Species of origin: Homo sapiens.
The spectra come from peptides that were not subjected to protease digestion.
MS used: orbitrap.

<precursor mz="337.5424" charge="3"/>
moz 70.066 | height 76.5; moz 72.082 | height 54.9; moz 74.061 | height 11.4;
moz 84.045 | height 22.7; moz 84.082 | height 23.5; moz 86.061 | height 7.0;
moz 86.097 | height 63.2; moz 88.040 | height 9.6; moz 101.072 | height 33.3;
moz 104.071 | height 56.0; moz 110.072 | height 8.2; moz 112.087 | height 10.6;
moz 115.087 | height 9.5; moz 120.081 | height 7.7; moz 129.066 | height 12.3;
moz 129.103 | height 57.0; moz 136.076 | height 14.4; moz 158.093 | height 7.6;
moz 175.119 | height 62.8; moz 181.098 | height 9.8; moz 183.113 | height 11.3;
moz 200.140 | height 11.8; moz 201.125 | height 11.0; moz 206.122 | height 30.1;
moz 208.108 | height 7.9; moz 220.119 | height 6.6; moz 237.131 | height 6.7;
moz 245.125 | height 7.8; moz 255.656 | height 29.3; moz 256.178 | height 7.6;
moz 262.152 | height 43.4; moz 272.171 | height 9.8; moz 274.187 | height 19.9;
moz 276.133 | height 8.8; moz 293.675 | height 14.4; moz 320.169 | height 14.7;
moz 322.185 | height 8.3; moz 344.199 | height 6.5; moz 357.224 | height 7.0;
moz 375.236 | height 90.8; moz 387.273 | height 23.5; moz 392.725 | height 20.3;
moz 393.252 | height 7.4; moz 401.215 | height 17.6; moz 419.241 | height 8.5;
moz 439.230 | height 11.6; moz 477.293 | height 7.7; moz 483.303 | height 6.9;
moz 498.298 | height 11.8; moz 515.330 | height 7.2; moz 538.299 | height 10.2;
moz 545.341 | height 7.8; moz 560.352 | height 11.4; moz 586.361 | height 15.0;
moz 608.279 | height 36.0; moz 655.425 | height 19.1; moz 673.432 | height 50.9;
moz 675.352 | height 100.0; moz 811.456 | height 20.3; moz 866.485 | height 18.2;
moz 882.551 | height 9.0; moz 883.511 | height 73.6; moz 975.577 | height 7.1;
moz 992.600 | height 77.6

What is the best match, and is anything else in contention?
QPAKAQIVR
Conf.: 0.99

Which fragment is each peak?
175.12 y1; 274.19 y2; 387.27 y3; 515.33 y4; 586.36 y5; 393.25 y7 2+; 882.55 y8; 158.09 y1-NH3; 256.18 y2-H2O; 498.30 y4-NH3; 208.11 b2-H2O; 101.07 a1; 70.07 imm P; 72.08 imm V; 84.05 imm Q-NH3; 84.08 imm K-NH3; 86.10 imm L/I; 112.09 imm R-NH3

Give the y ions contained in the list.
y1, y2, y3, y4, y5, y7 and y8.

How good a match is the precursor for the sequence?
The expected m/z is 337.5417, making the error +2.1 ppm.